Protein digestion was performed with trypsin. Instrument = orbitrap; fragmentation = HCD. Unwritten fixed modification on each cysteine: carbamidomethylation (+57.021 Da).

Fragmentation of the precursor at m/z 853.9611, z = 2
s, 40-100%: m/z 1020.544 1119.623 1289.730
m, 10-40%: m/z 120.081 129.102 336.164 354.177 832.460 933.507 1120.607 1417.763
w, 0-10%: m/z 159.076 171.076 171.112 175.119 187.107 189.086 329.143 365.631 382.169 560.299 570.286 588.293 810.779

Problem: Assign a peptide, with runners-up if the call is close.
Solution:
- TSTGAGLVSTMTLAQLR | 0.99

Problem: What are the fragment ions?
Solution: 159.076: internal-TG, 171.076: b2-H2O, 171.112: internal-GL, 175.119: y1, 187.107: internal-VS, 189.086: b2, 329.143: b4-H2O, 560.299: y10++, 570.286: b7-H2O, 588.293: b7, 832.460: y7, 933.507: y8, 1020.544: y9, 1119.623: y10, 1289.730: y12, 1417.763: y14